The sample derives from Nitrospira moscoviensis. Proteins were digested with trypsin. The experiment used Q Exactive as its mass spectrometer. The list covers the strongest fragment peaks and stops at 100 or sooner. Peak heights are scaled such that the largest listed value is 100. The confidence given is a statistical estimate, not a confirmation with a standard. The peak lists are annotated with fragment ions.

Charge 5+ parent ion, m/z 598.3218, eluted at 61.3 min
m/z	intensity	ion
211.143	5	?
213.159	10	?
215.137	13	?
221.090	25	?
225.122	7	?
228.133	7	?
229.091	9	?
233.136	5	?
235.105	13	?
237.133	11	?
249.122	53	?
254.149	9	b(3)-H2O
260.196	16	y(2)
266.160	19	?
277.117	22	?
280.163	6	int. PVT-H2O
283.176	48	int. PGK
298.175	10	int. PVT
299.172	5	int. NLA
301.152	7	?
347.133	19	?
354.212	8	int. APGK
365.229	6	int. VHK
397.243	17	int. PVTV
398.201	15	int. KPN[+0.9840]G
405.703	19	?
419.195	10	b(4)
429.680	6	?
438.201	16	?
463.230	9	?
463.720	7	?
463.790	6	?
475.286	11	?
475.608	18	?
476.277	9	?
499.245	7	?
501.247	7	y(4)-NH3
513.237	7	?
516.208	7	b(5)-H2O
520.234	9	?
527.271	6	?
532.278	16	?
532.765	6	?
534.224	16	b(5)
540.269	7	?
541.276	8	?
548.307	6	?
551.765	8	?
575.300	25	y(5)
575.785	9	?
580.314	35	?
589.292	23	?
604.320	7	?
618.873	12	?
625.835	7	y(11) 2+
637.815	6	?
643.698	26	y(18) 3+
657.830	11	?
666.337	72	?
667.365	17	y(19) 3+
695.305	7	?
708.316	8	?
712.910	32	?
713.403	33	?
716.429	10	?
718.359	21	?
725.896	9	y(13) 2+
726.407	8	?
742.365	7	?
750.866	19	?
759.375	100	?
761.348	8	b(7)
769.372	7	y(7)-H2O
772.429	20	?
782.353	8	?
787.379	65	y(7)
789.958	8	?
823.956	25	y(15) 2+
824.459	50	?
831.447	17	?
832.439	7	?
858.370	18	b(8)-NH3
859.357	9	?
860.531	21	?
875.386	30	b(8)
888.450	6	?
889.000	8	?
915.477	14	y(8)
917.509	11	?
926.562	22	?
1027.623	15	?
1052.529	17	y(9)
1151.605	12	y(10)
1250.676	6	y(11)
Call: LSAM[+15.9949]DLNNLAPGKPVTVVVHKPN[+0.9840]GEEIK
How sure: 98%
Calculated monoisotopic mass: 2986.5798 Da; Mass error: -2.4 ppm; Cleavages seen: 15 of 27; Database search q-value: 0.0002; Residues the ladder does not order: L1-M4, L6-N7, P11-K13, P14-V15, T16-V17, P22-N23, G24-E26, I27-K28